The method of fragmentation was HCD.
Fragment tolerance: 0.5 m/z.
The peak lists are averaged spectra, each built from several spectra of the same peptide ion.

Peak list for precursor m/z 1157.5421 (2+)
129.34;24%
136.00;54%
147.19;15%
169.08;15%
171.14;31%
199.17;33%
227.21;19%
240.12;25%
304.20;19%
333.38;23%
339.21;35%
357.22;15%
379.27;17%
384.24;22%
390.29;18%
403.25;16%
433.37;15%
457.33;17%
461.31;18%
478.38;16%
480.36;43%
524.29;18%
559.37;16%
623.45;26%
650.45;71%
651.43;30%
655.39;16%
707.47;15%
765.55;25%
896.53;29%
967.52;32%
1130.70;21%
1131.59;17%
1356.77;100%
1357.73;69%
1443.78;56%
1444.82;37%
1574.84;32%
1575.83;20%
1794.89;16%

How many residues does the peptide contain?
21 residues long.

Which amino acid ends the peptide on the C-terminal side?
K, lysine.

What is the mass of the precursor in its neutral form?
Multiplying (m/z − 1.00728) by 2 gives a neutral mass of 2313.070 Da.

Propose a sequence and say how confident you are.
VVGTYGYMSPEYAMDGIFSVK
ID confidence: very high, 99%

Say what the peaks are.
147.19 (y1) | 333.38 (y3) | 480.36 (y4) | 650.45 (y6) | 765.55 (y7) | 896.53 (y8) | 967.52 (y9) | 1130.70 (y10) | 1356.77 (y12) | 1443.78 (y13) | 1574.84 (y14) | 1794.89 (y16) | 199.17 (b2) | 357.22 (b4) | 339.21 (b4-H2O) | 559.37 (b6-H2O) | 171.14 (a2) | 136.00 (imm(Y)) | 651.43 (y6+i) | 1131.59 (y10+i) | 1357.73 (y12+i) | 1444.82 (y13+i) | 1575.83 (y14+i)

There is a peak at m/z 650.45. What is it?
For m/z 650.45, the assignment is y6: the last 6 residues (GIFSVK), charge 1+.

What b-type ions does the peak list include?
b2 and b4.

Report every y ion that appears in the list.
y1, y3, y4, y6, y7, y8, y9, y10, y12, y13, y14 and y16.

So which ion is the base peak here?
The m/z 1356.77 peak is y12, meaning the last 12 residues (PEYAMDGIFSVK), charge 1+.